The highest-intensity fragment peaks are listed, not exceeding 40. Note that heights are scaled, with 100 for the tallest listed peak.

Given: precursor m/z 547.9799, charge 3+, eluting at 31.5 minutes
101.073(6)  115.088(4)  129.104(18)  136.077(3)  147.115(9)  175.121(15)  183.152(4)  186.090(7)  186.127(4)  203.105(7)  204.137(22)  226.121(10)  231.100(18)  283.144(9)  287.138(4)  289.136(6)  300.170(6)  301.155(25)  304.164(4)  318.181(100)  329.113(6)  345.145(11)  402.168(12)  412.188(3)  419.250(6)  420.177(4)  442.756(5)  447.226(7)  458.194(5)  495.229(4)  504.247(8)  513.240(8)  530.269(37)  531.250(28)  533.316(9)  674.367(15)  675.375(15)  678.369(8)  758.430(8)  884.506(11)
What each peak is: y1 175.12, y6 674.37, y8 884.51, y8++ 442.76, b4 533.32, b6 758.43, Imm-Q 101.07, Imm-Y 136.08
Putative peptide: KQLYPQPINAEGKR
Assignment confidence: high, 90%
Modified residues: none
Formula: C73H120N22O21
Theoretical neutral mass: 1640.8998 Da
Precursor mass error: +11.0 ppm
Intensity explained: 14%
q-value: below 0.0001
Residues the ladder does not order: K1-Y4, P5-Q6, P7-I8, N9-K13

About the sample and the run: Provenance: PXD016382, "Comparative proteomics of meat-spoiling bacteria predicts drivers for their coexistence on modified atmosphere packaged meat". The protein sample was treated with trypsin for digestion. Precursors were fragmented using HCD; instrument: Q Exactive HF-X.